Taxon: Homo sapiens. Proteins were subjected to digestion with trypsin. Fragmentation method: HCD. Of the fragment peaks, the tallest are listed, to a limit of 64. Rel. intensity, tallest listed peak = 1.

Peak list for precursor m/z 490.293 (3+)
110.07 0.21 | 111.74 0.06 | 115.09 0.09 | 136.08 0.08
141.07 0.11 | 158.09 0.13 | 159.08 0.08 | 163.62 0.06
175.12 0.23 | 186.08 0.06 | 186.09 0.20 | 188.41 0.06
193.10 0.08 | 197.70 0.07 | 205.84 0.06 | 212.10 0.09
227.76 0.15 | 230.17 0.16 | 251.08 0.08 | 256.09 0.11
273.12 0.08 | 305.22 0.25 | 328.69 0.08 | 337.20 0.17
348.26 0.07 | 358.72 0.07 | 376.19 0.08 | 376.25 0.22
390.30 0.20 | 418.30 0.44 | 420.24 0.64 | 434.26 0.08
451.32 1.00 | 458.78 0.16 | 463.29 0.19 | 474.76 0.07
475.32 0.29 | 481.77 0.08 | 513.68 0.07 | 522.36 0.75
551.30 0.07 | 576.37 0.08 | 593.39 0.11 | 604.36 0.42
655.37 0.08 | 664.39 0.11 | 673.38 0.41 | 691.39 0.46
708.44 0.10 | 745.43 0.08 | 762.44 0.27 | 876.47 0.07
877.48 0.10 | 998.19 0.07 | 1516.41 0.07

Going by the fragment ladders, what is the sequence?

The 3+ precursor at m/z 490.293 corresponds to a neutral mass of 1467.857 Da.

y ions, from the C-terminus, starting at water plus a proton (19.018):
y1 451.32: +432.30 = K(+304.21)
y2 522.36: +71.04 = A
y3 593.39: +71.03 = A
Gap between the last y ion and the whole peptide (MH+): 875.47 = unidentified residues

b series, N-terminal end first, starting from the mass of a proton (1.007):
b1 418.30: +417.29 = L/I with the terminal +304.21
b2 475.32: +57.02 = G
b3 604.36: +129.04 = E
b4 691.39: +87.03 = S
b5 762.44: +71.05 = A
b6 876.47: +114.03 = N
Last b ion to MH+ minus water: 574.38 = unidentified residues

The matching sequence is [+304.2071]-LGESANAAK[+304.2071], which has a calculated mass of 1467.854 Da. Caveat: nothing in these steps tells L from I.

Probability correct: 99%
Fragment ions:
- 141.07: internal SA-H2O
- 158.09: internal AN-CO
- 159.08: internal SA
- 186.09: internal AN
- 273.12: internal SAN
- 305.22: whole tag
- 390.30: a(1)
- 418.30: b(1)
- 451.32: y(1)
- 475.32: b(2)
- 522.36: y(2)
- 576.37: a(3)
- 593.39: y(3)
- 604.36: b(3)
- 673.38: b(4)-H2O
- 691.39: b(4)
- 762.44: b(5)
- 876.47: b(6)